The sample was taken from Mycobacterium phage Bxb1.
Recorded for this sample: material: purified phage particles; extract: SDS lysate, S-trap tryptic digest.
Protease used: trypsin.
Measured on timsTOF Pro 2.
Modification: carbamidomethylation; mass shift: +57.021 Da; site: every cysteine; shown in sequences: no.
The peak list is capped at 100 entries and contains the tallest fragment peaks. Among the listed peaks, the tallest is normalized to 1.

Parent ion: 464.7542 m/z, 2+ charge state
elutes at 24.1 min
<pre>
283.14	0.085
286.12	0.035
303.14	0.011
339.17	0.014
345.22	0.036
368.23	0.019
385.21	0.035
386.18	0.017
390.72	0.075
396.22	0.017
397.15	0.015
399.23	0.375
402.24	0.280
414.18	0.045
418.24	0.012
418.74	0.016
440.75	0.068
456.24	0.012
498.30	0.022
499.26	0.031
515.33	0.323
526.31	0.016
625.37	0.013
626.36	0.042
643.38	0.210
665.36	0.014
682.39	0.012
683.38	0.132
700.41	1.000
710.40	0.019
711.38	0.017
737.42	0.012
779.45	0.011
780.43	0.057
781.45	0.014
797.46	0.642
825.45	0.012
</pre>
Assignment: MPGQIGGLR [almost certain, 99%]
Modified residues: none | Elemental formula: C39H69N13O11S | Theoretical neutral mass: 927.4960 Da | Precursor mass error: -2.3 ppm | Cleavages seen: 6 of 8 | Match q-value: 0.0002 | Species: Mycobacterium phage | Residues the ladder does not order: G7-R9
Interpreted peaks:
283.14 internal PGQ
286.12 b3
345.22 y3
385.21 y4-17
386.18 a4
390.72 y8-17^2+
396.22 internal PGQI
397.15 b4-17
399.23 y8^2+
402.24 y4
414.18 b4
456.24 precursor-17^2+
498.30 y5-17
515.33 y5
626.36 y6-17
643.38 y6
683.38 y7-17
700.41 y7
780.43 y8-17
797.46 y8